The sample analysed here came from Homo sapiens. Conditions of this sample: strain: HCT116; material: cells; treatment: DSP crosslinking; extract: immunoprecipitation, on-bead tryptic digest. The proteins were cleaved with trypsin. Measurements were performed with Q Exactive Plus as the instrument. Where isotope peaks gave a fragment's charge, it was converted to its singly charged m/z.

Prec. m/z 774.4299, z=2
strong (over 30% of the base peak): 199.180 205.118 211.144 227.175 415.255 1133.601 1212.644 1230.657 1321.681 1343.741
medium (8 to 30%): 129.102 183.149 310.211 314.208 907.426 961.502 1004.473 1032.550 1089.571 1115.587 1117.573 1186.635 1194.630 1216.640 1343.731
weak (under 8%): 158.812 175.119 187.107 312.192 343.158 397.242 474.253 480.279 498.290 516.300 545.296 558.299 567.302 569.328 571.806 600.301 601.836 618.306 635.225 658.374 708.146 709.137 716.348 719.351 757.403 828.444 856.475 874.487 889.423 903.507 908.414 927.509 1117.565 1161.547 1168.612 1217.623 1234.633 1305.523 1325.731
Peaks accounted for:
  205.12 y2
  874.49 y8
  1234.63 y12
  1321.68 y13
  227.18 b2
  314.21 b3
  415.26 b4
  516.30 b5
  903.51 b9
  1032.55 b10
  1133.60 b11
  567.30 b11²⁺
  1230.66 b12
  1343.74 b13
  187.11 y2-H2O
  856.48 y8-H2O
  1216.64 y12-H2O
  1217.62 y12-NH3
  397.24 b4-H2O
  498.29 b5-H2O
  569.33 b6-H2O
  1115.59 b11-H2O
  558.30 b11-H2O²⁺
  1212.64 b12-H2O
  1325.73 b13-H2O
  199.18 a2
  183.15 int. PI-CO
  211.14 int. PI
  310.21 int. PIV
  312.19 int. TPI
Proposed peptide: IISTTASKTETPIVS
Confidence: 99%
Close rivals: none found
PTMs: none | Mass error: -0.1 ppm | Share of listed intensity explained: 77% | Cleavages seen: 10 of 14 | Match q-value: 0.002 | Protein match: Vesicle-associated membrane protein-associated protein B/C (VAPB, O95292)